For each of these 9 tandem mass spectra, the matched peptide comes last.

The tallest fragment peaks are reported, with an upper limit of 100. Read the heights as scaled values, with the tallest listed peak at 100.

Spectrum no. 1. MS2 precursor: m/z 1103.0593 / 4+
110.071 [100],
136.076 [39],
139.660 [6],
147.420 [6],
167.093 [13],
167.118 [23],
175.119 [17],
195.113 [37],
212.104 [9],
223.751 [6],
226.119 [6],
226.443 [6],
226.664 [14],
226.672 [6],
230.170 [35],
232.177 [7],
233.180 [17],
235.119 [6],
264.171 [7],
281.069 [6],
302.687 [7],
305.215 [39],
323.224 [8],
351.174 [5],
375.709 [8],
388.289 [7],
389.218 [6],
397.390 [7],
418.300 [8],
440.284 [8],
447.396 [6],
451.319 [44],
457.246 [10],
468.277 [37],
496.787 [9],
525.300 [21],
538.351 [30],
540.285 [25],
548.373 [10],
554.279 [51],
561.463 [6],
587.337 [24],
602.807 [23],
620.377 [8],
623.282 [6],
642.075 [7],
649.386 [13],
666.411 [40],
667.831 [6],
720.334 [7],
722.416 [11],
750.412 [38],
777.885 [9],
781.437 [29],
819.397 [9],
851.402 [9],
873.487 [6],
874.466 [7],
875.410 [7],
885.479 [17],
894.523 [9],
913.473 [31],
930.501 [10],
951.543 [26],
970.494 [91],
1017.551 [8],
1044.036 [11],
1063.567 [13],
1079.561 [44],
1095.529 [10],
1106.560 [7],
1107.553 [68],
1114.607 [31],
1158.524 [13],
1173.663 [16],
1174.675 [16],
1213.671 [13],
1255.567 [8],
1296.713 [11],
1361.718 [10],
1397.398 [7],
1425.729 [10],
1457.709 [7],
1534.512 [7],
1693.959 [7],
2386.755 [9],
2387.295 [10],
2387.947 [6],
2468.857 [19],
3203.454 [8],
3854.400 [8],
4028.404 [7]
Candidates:
#1 [TMTpro]-YGPQYGHPPPPPPPPEYGPHADSPVLM[Oxidation]VYGLDQSK[TMTpro] (fairly high, 90%)
Observed mass: 4408.208 Da
Peak assignments: immonium H 110.071, b6+ 970.494, b7+ 1107.553, b7++ 554.279, a7+ 1079.561, y1+ 451.319, y3+ 666.411, immonium Y 136.076, tag ion 305.215, b4+ 750.412, PP internal 195.113, b1+ 468.277, y7+ 1114.607, b5+ 913.473, y2+ 538.351, y4+ 781.437, y6+ 951.543, b8++ 602.807, PP-CO internal 167.118, b2+ 525.300, a5+ 885.479, y3-NH3+ 649.386, y8+ 1213.671, y9-CH4SO+ 1296.713, a4+ 722.416, PVLM[Oxidation] internal 457.246, y5+ 894.523, a1+ 440.284, HP internal 235.119, PPPP internal 389.218, PQ internal 226.119

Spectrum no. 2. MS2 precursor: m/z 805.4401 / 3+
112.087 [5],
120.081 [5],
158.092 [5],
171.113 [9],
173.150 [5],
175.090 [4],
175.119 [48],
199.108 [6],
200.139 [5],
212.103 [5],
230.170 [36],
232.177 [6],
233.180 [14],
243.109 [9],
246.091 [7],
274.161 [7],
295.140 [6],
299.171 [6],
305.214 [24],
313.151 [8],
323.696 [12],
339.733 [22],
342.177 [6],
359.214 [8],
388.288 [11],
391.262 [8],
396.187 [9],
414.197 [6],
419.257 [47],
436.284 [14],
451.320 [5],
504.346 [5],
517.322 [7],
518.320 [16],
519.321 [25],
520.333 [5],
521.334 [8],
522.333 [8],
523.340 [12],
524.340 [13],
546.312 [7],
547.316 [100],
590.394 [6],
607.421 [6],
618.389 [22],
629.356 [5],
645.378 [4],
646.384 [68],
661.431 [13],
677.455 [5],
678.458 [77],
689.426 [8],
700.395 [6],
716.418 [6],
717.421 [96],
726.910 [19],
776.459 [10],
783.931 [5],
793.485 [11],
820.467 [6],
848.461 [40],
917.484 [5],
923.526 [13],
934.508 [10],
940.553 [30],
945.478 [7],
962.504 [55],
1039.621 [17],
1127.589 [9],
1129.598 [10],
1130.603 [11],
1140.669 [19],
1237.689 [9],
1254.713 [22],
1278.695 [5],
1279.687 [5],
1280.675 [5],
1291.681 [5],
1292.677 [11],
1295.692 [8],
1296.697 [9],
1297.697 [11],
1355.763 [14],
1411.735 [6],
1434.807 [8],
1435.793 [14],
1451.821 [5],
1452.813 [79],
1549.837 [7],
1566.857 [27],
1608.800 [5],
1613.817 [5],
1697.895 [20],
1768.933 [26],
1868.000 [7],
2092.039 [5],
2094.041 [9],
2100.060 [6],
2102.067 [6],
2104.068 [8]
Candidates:
#1 [TMTpro]-NQVAMNPTNTVFDAK[TMTpro]R (high, 99%)
Observed mass: 2413.298 Da
Peak assignments: b2+ 547.316, b4+ 717.421, y10+ 1452.813, y3+ 678.458, b3+ 646.384, b6+ 962.504, y1+ 175.119, b1+ 419.257, b5+ 848.461, y5+ 940.553, y11+ 1566.857, y13+ 1768.933, a2+ 519.321, tag ion 305.214, a3+ 618.389, y3++ 339.733, y8+ 1254.713, y12+ 1697.895, y10++ 726.910, y7+ 1140.669, y6+ 1039.621, y10-NH3+ 1435.793, y9+ 1355.763, y3-NH3+ 661.431, y5-NH3+ 923.526, y4+ 793.485, y14++ 934.508, y4-NH3+ 776.459, y8-NH3+ 1237.689, VA internal 171.113, NPT internal 313.151, y10-H2O+ 1434.807, a1+ 391.262, a4+ 689.426, MN internal 246.091, y11-NH3+ 1549.837, y14+ 1868.000, b6-NH3+ 945.478, y2-NH3+ 590.394, a5+ 820.467, NPT-H2O internal 295.140, PTNT internal 414.197, PT internal 199.108, QVA internal 299.171, y2+ 607.421, b4-NH3+ 700.395, immonium F 120.081, immonium R-NH3 112.087, y1-NH3+ 158.092, NP internal 212.103, y11++ 783.931, b3-NH3+ 629.356, AK[TMTpro] internal 504.346

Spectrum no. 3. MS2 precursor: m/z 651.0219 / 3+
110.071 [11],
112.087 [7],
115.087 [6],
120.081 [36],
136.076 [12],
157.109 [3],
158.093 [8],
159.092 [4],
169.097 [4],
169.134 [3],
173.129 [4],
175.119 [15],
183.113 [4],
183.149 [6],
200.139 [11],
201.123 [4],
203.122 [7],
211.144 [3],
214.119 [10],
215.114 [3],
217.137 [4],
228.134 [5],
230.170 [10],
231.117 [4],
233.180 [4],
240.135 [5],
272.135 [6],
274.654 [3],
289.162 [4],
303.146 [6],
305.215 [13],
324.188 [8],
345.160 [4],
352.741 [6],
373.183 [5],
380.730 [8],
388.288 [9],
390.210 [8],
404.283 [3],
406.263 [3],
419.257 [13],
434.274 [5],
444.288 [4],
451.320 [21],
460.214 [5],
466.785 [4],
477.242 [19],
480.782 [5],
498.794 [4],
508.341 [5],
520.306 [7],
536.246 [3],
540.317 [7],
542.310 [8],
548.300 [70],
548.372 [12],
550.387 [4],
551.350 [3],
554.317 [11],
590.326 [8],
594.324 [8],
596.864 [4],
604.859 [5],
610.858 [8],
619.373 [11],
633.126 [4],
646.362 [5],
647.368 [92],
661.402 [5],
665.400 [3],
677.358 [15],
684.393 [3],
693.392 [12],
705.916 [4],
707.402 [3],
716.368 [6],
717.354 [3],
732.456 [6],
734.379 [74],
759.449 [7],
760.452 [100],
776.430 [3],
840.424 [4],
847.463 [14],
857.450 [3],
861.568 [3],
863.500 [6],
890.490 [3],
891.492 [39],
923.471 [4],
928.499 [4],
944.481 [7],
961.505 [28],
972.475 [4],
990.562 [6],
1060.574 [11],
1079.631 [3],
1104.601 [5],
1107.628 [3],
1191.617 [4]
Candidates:
#1 [TMTpro]-NEVLMVNIGSLSTGGR (high, 99%)
Observed mass: 1950.044 Da
Peak assignments: b4+ 760.452, b3+ 647.368, y8+ 734.379, b2+ 548.300, b5+ 891.492, y10+ 961.505, y5+ 477.242, y7+ 677.358, y1+ 175.119, y9+ 847.463, b1+ 419.257, tag ion 305.215, y11+ 1060.574, a3+ 619.373, NI-CO internal 200.139, VN internal 214.119, y1-NH3+ 158.093, y6+ 590.326, y4+ 390.210, immonium R-NH3 112.087, MV-CO internal 203.122, a2+ 520.306, y10-NH3+ 944.481, a4+ 732.456, y3-NH3+ 272.135, a5+ 863.500, y8-H2O+ 716.368, b6+ 990.562, NI internal 228.134, y5-NH3+ 460.214, b7+ 1104.601, y4-NH3+ 373.183, y3+ 289.162, MV internal 231.117, SL-CO internal 173.129, SL internal 201.123, y12+ 1191.617, MVN internal 345.160, SL-H2O internal 183.113, y1-H2O+ 157.109, y8-NH3+ 717.354, y2-NH3+ 215.114

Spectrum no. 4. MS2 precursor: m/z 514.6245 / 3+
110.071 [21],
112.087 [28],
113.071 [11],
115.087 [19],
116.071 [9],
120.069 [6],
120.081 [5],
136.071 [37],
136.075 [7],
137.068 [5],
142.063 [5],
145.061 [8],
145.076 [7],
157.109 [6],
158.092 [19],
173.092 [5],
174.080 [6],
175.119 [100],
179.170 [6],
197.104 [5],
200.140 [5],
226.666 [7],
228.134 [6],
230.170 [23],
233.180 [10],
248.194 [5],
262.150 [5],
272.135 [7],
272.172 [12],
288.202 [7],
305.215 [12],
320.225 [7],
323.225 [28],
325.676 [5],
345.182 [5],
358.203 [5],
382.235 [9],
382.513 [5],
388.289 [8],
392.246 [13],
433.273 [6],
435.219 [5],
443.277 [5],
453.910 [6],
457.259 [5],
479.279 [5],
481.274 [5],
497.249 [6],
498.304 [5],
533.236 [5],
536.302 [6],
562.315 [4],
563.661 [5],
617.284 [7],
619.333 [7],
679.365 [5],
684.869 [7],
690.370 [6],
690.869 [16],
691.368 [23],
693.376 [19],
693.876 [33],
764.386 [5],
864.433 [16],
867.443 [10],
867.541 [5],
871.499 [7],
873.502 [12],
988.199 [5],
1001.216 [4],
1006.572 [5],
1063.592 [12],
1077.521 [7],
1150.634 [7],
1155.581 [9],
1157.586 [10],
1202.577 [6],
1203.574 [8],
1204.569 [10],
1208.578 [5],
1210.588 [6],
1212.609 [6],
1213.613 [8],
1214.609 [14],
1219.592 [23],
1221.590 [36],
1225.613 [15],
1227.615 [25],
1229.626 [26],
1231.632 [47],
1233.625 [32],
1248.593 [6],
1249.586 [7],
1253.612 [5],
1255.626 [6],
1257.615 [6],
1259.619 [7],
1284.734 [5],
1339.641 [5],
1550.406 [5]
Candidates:
#1 [TMTpro]-SSGGGGGGGGK[TMTpro]R (fairly high, 90%)
Observed mass: 1540.852 Da
Peak assignments: y1+ 175.119, immonium R-NH3 112.087, y1-NH3+ 158.092, b1+ 392.246, tag ion 305.215, y10+ 1063.592, y11+ 1150.634, y1-H2O+ 157.109, b3+ 536.302, b2+ 479.279, b7+ 764.386, y9+ 1006.572

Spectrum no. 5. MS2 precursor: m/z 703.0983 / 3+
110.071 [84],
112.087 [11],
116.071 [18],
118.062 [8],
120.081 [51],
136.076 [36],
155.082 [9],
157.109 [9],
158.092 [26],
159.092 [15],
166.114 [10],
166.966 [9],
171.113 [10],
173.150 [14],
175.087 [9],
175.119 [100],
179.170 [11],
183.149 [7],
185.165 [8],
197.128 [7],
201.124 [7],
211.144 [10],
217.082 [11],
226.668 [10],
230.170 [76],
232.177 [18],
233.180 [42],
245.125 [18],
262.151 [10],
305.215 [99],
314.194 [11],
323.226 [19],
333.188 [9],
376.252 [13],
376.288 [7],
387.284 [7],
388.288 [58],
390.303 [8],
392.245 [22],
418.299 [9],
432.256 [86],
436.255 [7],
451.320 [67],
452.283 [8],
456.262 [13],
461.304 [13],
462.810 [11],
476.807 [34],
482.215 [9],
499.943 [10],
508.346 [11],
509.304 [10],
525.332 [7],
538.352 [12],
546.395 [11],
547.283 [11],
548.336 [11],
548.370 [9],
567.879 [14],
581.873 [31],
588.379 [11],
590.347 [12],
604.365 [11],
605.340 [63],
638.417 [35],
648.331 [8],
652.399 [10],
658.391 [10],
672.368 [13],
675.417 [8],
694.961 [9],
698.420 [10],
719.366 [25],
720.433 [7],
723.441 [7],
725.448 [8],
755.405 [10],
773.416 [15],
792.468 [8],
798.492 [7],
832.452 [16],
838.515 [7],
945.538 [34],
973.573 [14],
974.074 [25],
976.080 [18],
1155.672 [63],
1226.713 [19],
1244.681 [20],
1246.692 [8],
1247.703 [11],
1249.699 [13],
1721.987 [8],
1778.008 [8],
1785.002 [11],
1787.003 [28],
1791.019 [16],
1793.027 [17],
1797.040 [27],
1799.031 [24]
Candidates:
#1 [TMTpro]-SGK[TMTpro]APILIATDVASR (high, 99%)
Observed mass: 2106.273 Da
Peak assignments: y1+ 175.119, tag ion 305.215, y4+ 432.256, y11+ 1155.672, y12-NH3++ 605.340, b7++ 638.417, b4++ 476.807, y9+ 945.538, b6++ 581.873, y1-NH3+ 158.092, y7+ 719.366, b1+ 392.245, y12+ 1226.713, y2-NH3+ 245.125, y8+ 832.452, PILIA internal 508.346, y5+ 547.283, immonium R-NH3 112.087, y2+ 262.151, y3+ 333.188, b8++ 694.961, y1-H2O+ 157.109, y6+ 648.331, b5++ 525.332, b11++ 838.515

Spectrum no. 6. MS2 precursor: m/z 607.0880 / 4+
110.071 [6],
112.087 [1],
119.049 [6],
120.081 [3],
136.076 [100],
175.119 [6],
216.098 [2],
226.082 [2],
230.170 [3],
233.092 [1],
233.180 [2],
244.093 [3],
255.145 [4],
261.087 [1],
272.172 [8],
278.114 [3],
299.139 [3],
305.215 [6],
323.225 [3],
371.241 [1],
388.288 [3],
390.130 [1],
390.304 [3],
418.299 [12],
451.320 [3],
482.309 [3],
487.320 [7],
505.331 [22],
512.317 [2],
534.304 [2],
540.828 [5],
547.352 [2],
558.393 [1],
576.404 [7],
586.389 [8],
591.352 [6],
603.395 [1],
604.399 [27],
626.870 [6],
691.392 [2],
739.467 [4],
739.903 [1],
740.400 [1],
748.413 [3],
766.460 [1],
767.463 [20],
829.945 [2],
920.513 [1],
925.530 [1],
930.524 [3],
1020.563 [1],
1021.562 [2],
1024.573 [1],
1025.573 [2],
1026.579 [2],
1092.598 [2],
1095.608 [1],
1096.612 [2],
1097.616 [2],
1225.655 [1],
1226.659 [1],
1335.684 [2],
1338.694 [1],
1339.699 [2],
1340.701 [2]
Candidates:
#1 [TMTpro]-ISVYYNEATGGK[TMTpro]YVPR (high, 99%)
Observed mass: 2424.323 Da
Peak assignments: immonium Y 136.076, b3+ 604.399, b2+ 505.331, b4+ 767.463, b1+ 418.299, y2+ 272.172, b3-H2O+ 586.389, a3+ 576.404, b2-H2O+ 487.320, y8++ 591.352, y9++ 626.870, tag ion 305.215, y1+ 175.119, y7++ 540.828, y2-NH3+ 255.145, a4+ 739.467, NE internal 244.093, YN internal 278.114, a1+ 390.304, y11++ 748.413, b5+ 930.524, y10++ 691.392, NE-H2O internal 226.082, TGG internal 216.098, y12++ 829.945, GGK[TMTpro] internal 547.352, y4+ 534.304, y6++ 512.317, y3+ 371.241, y11-NH3++ 13C 740.400, y11-NH3++ 739.903, immonium R-NH3 112.087

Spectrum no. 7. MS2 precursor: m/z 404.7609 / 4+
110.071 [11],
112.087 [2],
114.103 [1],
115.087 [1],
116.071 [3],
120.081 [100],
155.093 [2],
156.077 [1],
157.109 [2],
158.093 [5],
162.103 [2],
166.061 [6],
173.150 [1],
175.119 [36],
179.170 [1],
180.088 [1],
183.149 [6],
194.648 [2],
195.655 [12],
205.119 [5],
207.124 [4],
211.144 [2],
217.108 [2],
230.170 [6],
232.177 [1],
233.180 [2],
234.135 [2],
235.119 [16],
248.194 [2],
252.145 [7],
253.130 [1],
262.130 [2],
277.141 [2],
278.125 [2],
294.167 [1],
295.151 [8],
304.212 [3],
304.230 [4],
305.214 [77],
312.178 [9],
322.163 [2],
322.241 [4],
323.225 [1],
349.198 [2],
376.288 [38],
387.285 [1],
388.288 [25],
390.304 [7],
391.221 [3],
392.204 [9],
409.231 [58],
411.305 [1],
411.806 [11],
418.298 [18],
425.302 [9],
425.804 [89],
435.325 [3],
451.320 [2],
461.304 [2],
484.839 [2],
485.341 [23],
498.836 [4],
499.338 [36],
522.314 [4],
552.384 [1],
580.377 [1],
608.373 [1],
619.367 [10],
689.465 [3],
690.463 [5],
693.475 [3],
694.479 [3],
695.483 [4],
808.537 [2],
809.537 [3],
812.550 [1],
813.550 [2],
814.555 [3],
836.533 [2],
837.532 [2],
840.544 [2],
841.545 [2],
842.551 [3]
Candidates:
#1 [TMTpro]-IK[TMTpro]FPLPHR (high, 99%)
Observed mass: 1615.014 Da
Peak assignments: immonium F 120.081, b2++ 425.804, tag ion 305.214, y3+ 409.231, b3++ 499.338, y1+ 175.119, b1+ 418.298, PH internal 235.119, immonium H 110.071, y5+ 619.367, y3-NH3+ 392.204, y2+ 312.178, y2-NH3+ 295.151, a1+ 390.304, PL-CO internal 183.149, y3++ 205.119, y1-NH3+ 158.093, y4+ 522.314, PH-CO internal 207.124, y3-H2O+ 391.221, immonium R-NH3 112.087, PL internal 211.144, y1-H2O+ 157.109, K[TMTpro]F-CO internal 552.384, K[TMTpro]F internal 580.377, y2-H2O+ 294.167

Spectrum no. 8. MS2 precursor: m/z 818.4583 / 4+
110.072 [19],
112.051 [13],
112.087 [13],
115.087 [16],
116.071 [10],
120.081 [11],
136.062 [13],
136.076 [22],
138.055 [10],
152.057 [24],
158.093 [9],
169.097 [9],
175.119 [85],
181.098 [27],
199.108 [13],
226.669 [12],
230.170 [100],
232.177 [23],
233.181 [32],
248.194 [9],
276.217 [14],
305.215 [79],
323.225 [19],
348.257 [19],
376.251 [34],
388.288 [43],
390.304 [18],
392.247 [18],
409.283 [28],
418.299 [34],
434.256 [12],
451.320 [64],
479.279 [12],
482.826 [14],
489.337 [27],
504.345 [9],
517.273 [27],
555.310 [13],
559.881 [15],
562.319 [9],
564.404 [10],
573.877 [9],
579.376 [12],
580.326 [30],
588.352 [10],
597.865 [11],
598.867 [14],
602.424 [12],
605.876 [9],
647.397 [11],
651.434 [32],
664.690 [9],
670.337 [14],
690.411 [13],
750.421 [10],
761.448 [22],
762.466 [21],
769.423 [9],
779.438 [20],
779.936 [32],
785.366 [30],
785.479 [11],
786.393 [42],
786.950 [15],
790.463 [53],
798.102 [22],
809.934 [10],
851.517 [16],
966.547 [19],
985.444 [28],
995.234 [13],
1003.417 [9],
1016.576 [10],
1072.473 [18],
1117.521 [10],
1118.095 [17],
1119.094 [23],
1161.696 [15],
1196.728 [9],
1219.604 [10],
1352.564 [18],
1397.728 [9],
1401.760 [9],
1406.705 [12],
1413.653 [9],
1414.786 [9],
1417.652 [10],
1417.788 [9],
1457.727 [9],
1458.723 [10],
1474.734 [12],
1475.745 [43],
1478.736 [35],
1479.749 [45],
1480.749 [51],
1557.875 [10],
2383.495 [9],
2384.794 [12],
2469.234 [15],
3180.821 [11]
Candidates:
#1 [TMTpro]-AGVK[TMTpro]M[Oxidation]VM[Oxidation]IQDGPQNTGADK[TMTpro]PLR (fairly high, 90%)
Observed mass: 3269.804 Da
Peak assignments: y1+ 175.119, tag ion 305.215, b1+ 376.251, y12++ 13C 779.936, y4++ 409.283, y12++ 779.438, a1+ 348.257, y8+ 1161.696, b4++ 482.826, immonium R-NH3 112.087, y12+ 1557.875, y1-NH3+ 158.093, a3+ 504.345, b6++ 605.876

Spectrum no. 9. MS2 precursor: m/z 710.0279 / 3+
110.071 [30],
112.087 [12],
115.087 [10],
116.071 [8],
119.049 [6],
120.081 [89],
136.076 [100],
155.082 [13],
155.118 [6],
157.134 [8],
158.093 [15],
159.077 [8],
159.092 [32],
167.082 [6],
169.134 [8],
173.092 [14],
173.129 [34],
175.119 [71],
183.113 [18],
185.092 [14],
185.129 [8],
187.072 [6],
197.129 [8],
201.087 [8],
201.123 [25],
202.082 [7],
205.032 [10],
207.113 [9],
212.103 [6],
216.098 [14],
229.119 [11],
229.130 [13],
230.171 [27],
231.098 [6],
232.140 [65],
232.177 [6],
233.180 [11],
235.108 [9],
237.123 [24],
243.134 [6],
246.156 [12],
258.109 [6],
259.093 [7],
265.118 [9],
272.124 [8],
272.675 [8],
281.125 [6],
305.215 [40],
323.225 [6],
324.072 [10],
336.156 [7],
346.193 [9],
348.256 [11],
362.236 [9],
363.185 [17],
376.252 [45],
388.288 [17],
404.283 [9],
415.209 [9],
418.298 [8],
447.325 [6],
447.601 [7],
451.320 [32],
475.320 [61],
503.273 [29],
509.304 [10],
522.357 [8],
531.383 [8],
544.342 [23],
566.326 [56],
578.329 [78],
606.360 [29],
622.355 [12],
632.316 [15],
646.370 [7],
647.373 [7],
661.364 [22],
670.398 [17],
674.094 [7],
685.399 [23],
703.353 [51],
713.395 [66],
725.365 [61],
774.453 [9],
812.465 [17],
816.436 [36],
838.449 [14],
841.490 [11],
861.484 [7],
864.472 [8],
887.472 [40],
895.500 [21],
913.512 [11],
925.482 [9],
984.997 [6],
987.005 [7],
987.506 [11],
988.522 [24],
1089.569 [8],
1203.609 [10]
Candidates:
#1 [TMTpro]-AVCM[Oxidation]LSNTTAIAEAWAR (high, 99%)
Observed mass: 2127.062 Da
Peak assignments: b3+ 578.329, y1+ 175.119, b4+ 725.365, b2+ 475.320, y6+ 703.353, b1+ 376.252, y8+ 887.472, tag ion 305.215, y7+ 816.436, immonium W 159.092, y4+ 503.273, y9+ 988.522, b4-CH4SO+ 661.364, y1-NH3+ 158.093, y5+ 632.316, b5+ 838.449, y2-NH3+ 229.130, immonium R-NH3 112.087, y2+ 246.156, a1+ 348.256, y11+ 1203.609, b5-CH4SO+ 774.453, y3-NH3+ 415.209, b6+ 925.482, y10+ 1089.569, AEA internal 272.124, b6-CH4SO+ 861.484, a2+ 447.325

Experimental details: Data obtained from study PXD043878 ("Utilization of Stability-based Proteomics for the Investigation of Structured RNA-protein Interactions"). The sample analysed here came from Homo sapiens. Sample conditions: strain: LNCaP; material: nuclear lysate. The proteins were cleaved with trypsin. Run on Orbitrap Exploris 480, fragmented with HCD.